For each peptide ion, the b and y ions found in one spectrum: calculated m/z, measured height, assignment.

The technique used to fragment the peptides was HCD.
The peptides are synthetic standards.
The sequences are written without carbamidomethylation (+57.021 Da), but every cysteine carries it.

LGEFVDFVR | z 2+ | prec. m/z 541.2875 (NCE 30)
171.1128 4699 <b2>
175.1190 1200 <y1>
274.1874 800 <y2>
300.1554 4599 <b3>
318.1792 400 <y5 2+>
391.7134 400 <y6 2+>
421.2558 3100 <y3>
447.2238 1200 <b4>
536.2827 8398 <y4>
546.2922 200 <b5>
635.3511 7299 <y5>
782.4196 8598 <y6>
911.4622 3300 <y7>
968.4836 9999 <y8>

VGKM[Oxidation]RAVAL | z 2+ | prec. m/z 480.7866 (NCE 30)
132.1019 5683 <y1>
157.0972 2727 <b2>
203.1390 5229 <y2>
379.7207 9999 <b7 2+>
402.7416 6591 <y7 2+>
415.2393 9999 <b8 2+>
431.2524 9770 <y8 2+>
588.3286 2273 <b5>
659.3657 2727 <b6>
676.3810 4772 <y6>
758.4341 5229 <b7>
861.4975 2046 <y8>

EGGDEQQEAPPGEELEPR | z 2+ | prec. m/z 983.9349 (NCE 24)
272.1717 1600 <y2>
401.2143 400 <y3>
514.2984 200 <y4>
616.2209 300 <b6>
643.3409 400 <y5>
744.2795 400 <b7>
829.4050 100 <y7>
873.3221 800 <b8>
944.3592 5097 <b9>
1023.5106 9999 <y9>
1041.4120 200 <b10>
1094.5476 1600 <y10>
1223.5902 500 <y11>
1351.6488 300 <y12>
1695.6980 200 <b16>

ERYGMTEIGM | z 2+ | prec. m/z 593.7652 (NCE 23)
150.0583 3100 <y1>
207.0798 8100 <y2>
286.1510 400 <b2>
320.1638 2400 <y3>
434.1869 1800 <b7 2+>
449.2065 500 <y4>
490.7289 1500 <b8 2+>
506.2358 100 <b4>
519.2397 2099 <b9 2+>
550.2542 400 <y5>
637.2762 1000 <b5>
738.3239 800 <b6>
867.3665 8598 <b7>
901.3794 300 <y8>
980.4506 9999 <b8>
1037.4720 3798 <b9>

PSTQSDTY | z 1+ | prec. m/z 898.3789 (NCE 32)
185.0921 5000 <b2>
283.1288 2300 <y2>
286.1397 3000 <b3>
501.2303 2400 <b5>
616.2573 9999 <b6>
714.2941 2199 <y6>
717.3050 3899 <b7>

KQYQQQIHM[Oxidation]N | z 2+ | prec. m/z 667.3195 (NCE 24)
133.0608 5297 <y1>
257.1608 700 <b2>
280.0962 5200 <y2>
417.1551 6699 <y3>
420.2242 1000 <b3>
527.7751 4099 <b8 2+>
530.2391 1899 <y4>
548.2827 800 <b4>
601.2928 9999 <b9 2+>
603.2720 2900 <y9 2+>
676.3413 800 <b5>
786.3563 1600 <y6>
804.3999 1000 <b6>
914.4149 1100 <y7>
917.4839 4499 <b7>
1054.5428 3601 <b8>
1077.4781 3200 <y8>
1205.5367 1300 <y9>

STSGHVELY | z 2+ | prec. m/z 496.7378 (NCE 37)
182.0812 9999 <y1>
189.0870 2199 <b2>
295.1652 1500 <y2>
470.1994 5097 <b5>
569.2678 3798 <b6>
660.3351 200 <y5>
698.3104 5097 <b7>
804.3887 300 <y7>
811.3945 500 <b8>